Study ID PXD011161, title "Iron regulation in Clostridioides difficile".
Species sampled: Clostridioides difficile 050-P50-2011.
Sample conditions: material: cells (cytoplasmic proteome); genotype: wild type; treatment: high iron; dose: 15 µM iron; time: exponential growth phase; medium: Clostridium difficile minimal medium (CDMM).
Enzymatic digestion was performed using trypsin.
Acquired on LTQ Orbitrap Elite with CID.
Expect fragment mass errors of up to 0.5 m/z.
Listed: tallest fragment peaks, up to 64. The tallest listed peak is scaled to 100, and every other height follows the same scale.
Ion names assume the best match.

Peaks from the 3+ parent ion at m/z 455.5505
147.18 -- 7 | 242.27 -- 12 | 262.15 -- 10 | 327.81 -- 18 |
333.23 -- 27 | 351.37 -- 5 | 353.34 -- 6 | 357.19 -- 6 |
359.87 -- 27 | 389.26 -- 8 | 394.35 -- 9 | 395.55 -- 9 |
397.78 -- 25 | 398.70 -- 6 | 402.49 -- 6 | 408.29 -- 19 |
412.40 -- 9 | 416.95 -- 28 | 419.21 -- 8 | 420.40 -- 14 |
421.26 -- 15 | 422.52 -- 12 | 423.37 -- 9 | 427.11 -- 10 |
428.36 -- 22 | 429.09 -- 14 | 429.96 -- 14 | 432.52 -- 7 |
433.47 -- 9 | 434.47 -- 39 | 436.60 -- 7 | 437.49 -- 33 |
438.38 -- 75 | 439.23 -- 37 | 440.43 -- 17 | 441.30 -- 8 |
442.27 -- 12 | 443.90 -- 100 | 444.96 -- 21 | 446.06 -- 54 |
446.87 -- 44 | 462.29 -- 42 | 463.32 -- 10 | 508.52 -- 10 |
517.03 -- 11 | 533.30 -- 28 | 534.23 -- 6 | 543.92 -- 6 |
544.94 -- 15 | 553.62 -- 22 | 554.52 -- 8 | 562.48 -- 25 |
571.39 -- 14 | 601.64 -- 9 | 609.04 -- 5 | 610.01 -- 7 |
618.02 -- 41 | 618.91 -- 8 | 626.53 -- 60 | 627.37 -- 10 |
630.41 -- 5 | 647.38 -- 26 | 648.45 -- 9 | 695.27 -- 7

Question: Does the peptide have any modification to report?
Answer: Reportable modification: yes; oxidation on M6.

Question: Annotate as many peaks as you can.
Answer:
m/z 147.18: y1 +K
m/z 262.15: y2 +D
m/z 333.23: y3 +A
m/z 462.29: y4 +E
m/z 533.30: y5 +A
m/z 647.38: y6 +N
m/z 397.78: y7++ +M[+15.9949]
m/z 562.48: y10++ +EAE
m/z 626.53: y11++ +K
m/z 242.27: b2 +IK
m/z 442.27: b4 +EA
m/z 571.39: b5 +E
m/z 359.87: b6++ +M[+15.9949]
m/z 416.95: b7++ +N
m/z 517.03: b9++ +AE
m/z 610.01: b11++ +AD
m/z 630.41: y6-NH3
m/z 353.34: b3-H2O
m/z 463.32: y4 M+1
m/z 534.23: y5 M+1
m/z 648.45: y6 M+1

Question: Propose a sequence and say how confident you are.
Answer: IKEAEM[+15.9949]NAEADK - very high